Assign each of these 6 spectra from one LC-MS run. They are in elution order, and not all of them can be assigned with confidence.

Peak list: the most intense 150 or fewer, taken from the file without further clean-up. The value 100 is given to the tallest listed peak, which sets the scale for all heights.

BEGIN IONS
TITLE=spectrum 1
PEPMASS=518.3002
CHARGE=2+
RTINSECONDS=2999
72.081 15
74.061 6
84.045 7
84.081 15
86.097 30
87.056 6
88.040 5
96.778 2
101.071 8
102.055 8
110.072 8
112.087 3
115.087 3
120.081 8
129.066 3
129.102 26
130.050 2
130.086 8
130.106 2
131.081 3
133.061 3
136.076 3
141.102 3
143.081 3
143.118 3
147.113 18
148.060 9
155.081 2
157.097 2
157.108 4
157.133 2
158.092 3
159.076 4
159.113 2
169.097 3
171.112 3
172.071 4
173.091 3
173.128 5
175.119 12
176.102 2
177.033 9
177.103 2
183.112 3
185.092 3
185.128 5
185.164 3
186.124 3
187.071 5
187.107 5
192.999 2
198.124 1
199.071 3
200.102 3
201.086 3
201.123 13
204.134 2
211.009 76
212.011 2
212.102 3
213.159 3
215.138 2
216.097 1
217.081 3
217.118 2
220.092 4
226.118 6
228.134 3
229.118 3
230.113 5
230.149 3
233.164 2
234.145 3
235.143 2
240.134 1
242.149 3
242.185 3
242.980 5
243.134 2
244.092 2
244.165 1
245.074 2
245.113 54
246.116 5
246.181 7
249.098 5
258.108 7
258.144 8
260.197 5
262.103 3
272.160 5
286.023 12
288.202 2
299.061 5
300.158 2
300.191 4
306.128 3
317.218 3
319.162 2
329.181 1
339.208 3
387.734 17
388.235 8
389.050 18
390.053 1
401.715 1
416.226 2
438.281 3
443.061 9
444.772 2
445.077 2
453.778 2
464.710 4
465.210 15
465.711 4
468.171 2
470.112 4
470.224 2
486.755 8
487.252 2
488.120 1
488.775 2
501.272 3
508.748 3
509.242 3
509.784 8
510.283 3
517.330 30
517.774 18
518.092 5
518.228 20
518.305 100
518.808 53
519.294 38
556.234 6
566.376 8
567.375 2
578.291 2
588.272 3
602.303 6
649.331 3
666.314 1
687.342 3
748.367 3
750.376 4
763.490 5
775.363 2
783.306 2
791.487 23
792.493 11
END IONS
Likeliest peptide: RPALKPQPE (probable, 95%)
Ion assignments: 84.045 immonium E-18; 84.081 immonium K-17; 86.097 immonium L/I; 101.071 immonium Q; 102.055 immonium E; 112.087 immonium R-17; 130.050 y1-18; 148.060 y1; 245.113 y2; 246.116 y2 M+1; 387.734 b7-17(2+); 388.235 b7-17(2+) M+1; 438.281 b4; 444.772 b8(2+); 470.224 y4; 509.784 parent-17(2+); 510.283 parent-17(2+) M+1; 566.376 b5; 567.375 b5 M+1; 763.490 a7; 791.487 b7; 792.493 b7 M+1

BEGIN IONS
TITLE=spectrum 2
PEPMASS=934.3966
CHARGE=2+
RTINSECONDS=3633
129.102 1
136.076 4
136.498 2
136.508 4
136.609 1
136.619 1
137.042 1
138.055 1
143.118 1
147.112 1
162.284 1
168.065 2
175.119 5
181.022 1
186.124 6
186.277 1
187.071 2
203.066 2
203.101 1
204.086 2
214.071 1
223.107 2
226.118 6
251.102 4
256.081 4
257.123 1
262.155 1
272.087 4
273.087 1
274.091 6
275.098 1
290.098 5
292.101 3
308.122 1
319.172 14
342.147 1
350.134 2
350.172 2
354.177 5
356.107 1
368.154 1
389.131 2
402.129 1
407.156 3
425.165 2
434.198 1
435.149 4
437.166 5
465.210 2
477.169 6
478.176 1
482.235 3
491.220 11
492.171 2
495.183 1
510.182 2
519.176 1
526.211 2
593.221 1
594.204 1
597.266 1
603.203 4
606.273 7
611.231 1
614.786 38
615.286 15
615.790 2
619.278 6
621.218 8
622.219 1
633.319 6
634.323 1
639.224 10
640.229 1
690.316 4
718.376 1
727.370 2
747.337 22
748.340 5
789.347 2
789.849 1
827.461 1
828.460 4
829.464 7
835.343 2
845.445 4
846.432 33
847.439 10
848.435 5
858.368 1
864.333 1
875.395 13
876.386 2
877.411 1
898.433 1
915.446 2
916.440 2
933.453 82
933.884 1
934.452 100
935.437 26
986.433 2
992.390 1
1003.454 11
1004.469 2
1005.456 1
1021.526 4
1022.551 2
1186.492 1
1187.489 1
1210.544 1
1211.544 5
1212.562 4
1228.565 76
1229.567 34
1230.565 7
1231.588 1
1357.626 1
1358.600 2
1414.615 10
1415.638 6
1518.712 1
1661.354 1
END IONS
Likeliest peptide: SDSYGEPQQQGAQGDGSR selected as M+1 (confident, 99%)
Ion assignments: 136.076 immonium Y; 175.119 y1; 187.071 internal GE; 203.066 b2; 223.107 internal SY-28; 226.118 internal PQ; 251.102 internal SY; 257.123 internal QQ; 272.087 b3-18; 290.098 b3; 308.122 internal SYG; 319.172 y3; 350.134 internal YGE; 354.177 internal PQQ; 434.198 y4; 435.149 b4-18; 437.166 internal SYGE; 482.235 internal PQQQ; 491.220 y5; 492.171 b5-18; 510.182 b5; 606.273 y12-17(2+); 611.231 a6; 614.786 y12(2+); 615.286 y12(2+) M+1; 615.790 y12(2+) M+2; 619.278 y6; 621.218 b6-18; 622.219 b6-18 M+1; 639.224 b6; 640.229 b6 M+1; 690.316 y7; 747.337 y8; 748.340 y8 M+1; 789.347 y15(2+); 789.849 y15(2+) M+1; 858.368 y9-17; 864.333 b8; 875.395 y9; 986.433 y10-17; 992.390 b9; 1003.454 y10; 1210.544 y12-18; 1211.544 y12-17; 1228.565 y12; 1229.567 y12 M+1; 1230.565 y12 M+2; 1414.615 y14

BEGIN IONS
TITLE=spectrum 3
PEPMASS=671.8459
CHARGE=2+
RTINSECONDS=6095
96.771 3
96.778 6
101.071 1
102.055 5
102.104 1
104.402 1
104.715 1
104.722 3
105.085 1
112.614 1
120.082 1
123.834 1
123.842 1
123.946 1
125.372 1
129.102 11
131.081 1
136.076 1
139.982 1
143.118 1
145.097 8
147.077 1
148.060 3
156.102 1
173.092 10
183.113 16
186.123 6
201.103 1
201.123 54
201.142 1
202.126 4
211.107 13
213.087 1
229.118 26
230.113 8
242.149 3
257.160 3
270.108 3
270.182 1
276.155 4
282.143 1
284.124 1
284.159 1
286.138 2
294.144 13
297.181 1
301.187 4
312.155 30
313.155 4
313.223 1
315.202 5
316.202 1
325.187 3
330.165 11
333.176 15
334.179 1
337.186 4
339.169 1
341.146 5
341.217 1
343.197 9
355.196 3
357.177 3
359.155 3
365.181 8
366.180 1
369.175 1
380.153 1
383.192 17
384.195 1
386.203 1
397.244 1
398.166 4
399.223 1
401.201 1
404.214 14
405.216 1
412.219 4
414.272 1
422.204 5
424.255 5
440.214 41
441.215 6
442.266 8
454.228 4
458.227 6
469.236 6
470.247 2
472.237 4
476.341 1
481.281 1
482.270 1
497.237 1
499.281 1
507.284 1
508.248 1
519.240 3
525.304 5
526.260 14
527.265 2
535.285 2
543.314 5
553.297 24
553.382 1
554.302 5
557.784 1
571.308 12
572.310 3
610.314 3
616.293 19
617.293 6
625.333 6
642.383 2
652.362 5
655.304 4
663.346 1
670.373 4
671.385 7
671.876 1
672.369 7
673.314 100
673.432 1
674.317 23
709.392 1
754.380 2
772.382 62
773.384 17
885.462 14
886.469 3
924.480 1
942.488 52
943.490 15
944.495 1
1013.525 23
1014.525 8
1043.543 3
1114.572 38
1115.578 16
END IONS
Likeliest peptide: EVTAGLVGPDAGKE (confident, 99%)
Ion assignments: 102.055 a1; 145.097 internal TA-28; 148.060 y1; 173.092 internal TA; 186.123 internal GK; 201.123 a2; 202.126 a2 M+1; 211.107 b2-18; 213.087 internal PD; 229.118 b2; 230.113 internal TAG; 242.149 internal AGL; 257.160 internal AGK; 270.108 internal GPD; 270.182 internal GLV; 276.155 y2; 284.124 internal PDA; 312.155 b3-18; 330.165 b3; 333.176 y3; 334.179 y3 M+1; 341.146 internal GPDA; 341.217 internal AGLV; 343.197 internal TAGL; 369.175 internal VGPD; 383.192 b4-18; 384.195 b4-18 M+1; 386.203 y4-18; 401.201 b4; 404.214 y4; 405.216 y4 M+1; 440.214 b5-18; 441.215 b5-18 M+1; 458.227 b5; 519.240 y5; 543.314 a6; 553.297 b6-18; 554.302 b6-18 M+1; 557.784 y12(2+); 571.308 b6; 572.310 b6 M+1; 616.293 y6; 617.293 y6 M+1; 652.362 b7-18; 655.304 y7-18; 709.392 b8-18; 772.382 y8; 773.384 y8 M+1; 885.462 y9; 886.469 y9 M+1; 924.480 y10-18; 942.488 y10; 943.490 y10 M+1; 944.495 y10 M+2; 1013.525 y11; 1014.525 y11 M+1; 1114.572 y12; 1115.578 y12 M+1

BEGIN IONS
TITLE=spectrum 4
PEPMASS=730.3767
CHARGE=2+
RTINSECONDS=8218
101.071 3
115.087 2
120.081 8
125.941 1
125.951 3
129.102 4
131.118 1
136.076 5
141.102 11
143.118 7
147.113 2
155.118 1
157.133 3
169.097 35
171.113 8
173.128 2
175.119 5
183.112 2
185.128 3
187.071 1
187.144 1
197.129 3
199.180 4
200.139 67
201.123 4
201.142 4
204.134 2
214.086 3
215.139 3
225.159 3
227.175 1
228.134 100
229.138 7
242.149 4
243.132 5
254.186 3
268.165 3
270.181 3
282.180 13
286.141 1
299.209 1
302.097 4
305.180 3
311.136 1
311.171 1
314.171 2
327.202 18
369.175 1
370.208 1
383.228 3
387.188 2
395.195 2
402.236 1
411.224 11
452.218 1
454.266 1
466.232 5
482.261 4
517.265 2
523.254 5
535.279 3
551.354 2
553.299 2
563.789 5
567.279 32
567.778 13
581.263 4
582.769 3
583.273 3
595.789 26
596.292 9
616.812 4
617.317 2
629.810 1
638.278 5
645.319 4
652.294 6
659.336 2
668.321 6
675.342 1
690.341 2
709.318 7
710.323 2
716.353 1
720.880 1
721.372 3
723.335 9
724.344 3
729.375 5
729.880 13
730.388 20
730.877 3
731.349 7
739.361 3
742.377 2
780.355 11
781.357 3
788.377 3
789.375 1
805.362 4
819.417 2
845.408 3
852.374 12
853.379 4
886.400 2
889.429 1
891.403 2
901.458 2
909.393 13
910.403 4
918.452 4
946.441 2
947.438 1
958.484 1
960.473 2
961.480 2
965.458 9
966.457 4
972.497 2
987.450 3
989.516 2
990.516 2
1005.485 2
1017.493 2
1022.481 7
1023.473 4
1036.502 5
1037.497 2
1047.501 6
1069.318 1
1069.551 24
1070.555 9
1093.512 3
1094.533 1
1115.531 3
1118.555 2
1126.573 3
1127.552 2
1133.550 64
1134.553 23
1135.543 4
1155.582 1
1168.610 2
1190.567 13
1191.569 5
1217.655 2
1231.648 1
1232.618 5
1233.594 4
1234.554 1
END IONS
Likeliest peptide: (cam)-GLVPAIEAADAM(ox)TK (likely, 75%)
Ion assignments: 129.102 y1-18; 141.102 internal PA-28; 147.113 y1; 157.133 internal AI-28; 169.097 internal PA; 185.128 internal AI; 187.071 internal AD; 197.129 internal VP; 200.139 a2; 201.142 a2 M+1; 215.139 internal IE-28; 228.134 b2; 229.138 b2 M+1; 243.132 internal IE; 268.165 internal VPA; 282.180 internal PAI; 299.209 a3; 314.171 internal AIE; 327.202 b3; 395.195 y3; 402.236 y4-64; 411.224 internal PAIE; 466.232 y4; 482.261 internal PAIEA; 517.265 y5-64; 535.279 y11-64(2+); 553.299 internal PAIEAA; 567.279 y11(2+); 567.778 y11(2+) M+1; 581.263 y5; 616.812 y12(2+); 617.317 y12(2+) M+1; 652.294 y6; 659.336 y7-64; 721.372 parent-18(2+); 723.335 y7; 724.344 y7 M+1; 788.377 y8-64; 789.375 y8-64 M+1; 852.374 y8; 853.379 y8 M+1; 901.458 y9-64; 965.458 y9; 966.457 y9 M+1; 972.497 y10-64; 1036.502 y10; 1037.497 y10 M+1; 1069.551 y11-64; 1070.555 y11-64 M+1; 1115.531 y11-18; 1133.550 y11; 1134.553 y11 M+1; 1232.618 y12

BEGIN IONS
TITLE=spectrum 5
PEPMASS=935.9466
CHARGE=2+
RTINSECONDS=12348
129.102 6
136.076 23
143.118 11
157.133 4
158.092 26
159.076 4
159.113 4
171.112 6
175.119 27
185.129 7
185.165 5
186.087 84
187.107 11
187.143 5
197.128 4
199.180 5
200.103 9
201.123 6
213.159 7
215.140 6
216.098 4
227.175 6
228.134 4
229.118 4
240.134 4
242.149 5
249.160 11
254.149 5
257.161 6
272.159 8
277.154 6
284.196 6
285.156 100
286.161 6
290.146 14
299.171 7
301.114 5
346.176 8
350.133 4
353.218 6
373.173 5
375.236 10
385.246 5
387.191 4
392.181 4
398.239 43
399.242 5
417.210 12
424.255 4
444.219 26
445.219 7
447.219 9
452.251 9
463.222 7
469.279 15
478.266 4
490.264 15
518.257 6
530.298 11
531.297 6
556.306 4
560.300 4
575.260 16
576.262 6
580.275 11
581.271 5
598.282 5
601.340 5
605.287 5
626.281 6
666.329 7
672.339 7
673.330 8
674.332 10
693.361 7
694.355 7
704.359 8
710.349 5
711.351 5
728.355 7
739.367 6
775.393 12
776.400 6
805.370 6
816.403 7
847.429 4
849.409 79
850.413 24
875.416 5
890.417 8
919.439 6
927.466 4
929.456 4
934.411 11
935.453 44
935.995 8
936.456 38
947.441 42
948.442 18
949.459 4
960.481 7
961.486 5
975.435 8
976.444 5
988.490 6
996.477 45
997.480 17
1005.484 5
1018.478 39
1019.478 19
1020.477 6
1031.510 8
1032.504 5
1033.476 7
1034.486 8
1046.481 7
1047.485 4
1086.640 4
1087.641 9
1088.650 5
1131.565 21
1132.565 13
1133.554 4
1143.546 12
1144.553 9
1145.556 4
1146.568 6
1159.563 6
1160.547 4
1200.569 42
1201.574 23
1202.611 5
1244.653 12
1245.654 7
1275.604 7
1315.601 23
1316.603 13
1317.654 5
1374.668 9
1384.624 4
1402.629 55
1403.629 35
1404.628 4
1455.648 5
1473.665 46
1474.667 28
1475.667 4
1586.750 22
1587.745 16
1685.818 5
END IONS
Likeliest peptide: (cam)-GAVLASDGFFPFDDTVR (possible, 40%)
Ion assignments: 143.118 internal AV-28; 157.133 internal LA-28; 158.092 a2; 159.076 internal AS; 171.112 internal AV; 175.119 y1; 185.129 internal LA; 185.165 internal VL-28; 186.087 b2; 201.123 internal TV; 213.159 internal VL; 254.149 internal LAS-18; 257.161 a3; 272.159 internal LAS; 284.196 internal AVL; 285.156 b3; 286.161 b3 M+1; 375.236 y3; 398.239 b4; 399.242 b4 M+1; 469.279 b5; 490.264 y4; 556.306 b6; 605.287 y5; 710.349 b8-18; 728.355 b8; 849.409 y7; 850.413 y7 M+1; 996.477 y8; 997.480 y8 M+1; 1143.546 y9; 1144.553 y9 M+1; 1145.556 y9 M+2; 1146.568 y9 M+3; 1200.569 y10; 1201.574 y10 M+1; 1315.601 y11; 1316.603 y11 M+1; 1384.624 y12-18; 1402.629 y12; 1403.629 y12 M+1; 1404.628 y12 M+2; 1455.648 y13-18; 1473.665 y13; 1474.667 y13 M+1; 1475.667 y13 M+2; 1586.750 y14; 1587.745 y14 M+1; 1685.818 y15

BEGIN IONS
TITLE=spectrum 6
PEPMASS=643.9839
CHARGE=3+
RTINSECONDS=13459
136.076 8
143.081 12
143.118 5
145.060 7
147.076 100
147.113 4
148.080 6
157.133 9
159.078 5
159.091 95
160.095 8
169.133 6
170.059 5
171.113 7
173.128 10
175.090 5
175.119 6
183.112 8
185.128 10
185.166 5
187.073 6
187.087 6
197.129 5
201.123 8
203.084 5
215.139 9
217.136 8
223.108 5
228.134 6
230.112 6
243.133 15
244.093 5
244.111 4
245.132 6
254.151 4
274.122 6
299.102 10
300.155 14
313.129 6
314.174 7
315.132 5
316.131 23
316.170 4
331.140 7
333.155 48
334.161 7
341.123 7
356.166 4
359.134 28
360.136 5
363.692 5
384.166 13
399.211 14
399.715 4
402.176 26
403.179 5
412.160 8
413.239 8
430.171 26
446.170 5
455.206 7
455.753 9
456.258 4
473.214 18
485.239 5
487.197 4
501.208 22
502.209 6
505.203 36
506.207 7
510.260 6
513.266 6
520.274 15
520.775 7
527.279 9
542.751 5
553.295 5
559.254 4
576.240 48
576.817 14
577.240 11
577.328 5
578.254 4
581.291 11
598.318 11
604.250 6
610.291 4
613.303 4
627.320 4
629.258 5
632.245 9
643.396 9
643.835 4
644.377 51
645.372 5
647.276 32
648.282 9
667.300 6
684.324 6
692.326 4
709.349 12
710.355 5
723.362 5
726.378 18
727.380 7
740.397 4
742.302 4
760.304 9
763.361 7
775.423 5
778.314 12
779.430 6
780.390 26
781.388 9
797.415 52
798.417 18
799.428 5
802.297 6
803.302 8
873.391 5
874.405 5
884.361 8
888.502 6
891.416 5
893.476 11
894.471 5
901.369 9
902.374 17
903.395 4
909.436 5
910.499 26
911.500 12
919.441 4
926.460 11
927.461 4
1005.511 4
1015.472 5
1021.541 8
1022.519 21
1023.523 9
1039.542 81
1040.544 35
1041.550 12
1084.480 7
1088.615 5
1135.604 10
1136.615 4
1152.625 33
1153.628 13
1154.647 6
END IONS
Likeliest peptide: LGELNAQALELMAAN(deam)GWQ (probable, 95%)
Ion assignments: 143.081 internal AA; 143.118 a2; 147.076 y1; 148.080 y1 M+1; 157.133 internal AL-28; 159.078 internal GE-28; 159.091 immonium W; 160.095 immonium W M+1; 171.113 b2; 175.090 internal MA-28; 185.128 internal AL; 187.073 internal GE; 203.084 internal MA; 215.139 internal EL-28; 217.136 internal LM-28; 228.134 internal LN; 243.133 internal EL; 244.093 internal AN(deam)G; 245.132 internal LM; 274.122 internal MAA; 300.155 b3; 315.132 internal AAN(deam)G; 316.131 y2-17; 316.170 internal LMA; 333.155 y2; 334.161 y2 M+1; 359.134 internal N(deam)GW; 360.136 internal N(deam)GW M+1; 413.239 b4; 430.171 internal AN(deam)GW; 487.197 y4-18; 505.203 y4; 506.207 y4 M+1; 510.260 b5-17; 527.279 b5; 576.240 y5; 577.240 y5 M+1; 581.291 b6-17; 598.318 b6; 647.276 y6; 648.282 y6 M+1; 709.349 b7-17; 710.355 b7-17 M+1; 726.378 b7; 727.380 b7 M+1; 778.314 y7; 780.390 b8-17; 781.388 b8-17 M+1; 797.415 b8; 798.417 b8 M+1; 893.476 b9-17; 894.471 b9-17 M+1; 910.499 b9; 911.500 b9 M+1; 1022.519 b10-17; 1023.523 b10-17 M+1; 1039.542 b10; 1040.544 b10 M+1; 1041.550 b10 M+2; 1135.604 b11-17; 1136.615 b11-17 M+1; 1152.625 b11; 1153.628 b11 M+1

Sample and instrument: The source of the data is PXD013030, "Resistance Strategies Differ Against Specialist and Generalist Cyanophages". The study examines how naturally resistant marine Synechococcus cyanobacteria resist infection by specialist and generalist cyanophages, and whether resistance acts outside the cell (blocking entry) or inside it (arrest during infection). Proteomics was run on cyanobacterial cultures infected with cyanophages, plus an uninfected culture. Digestion of the proteins employed trypsin. Tandem mass spectra were obtained on Q Exactive by means of HCD fragmentation.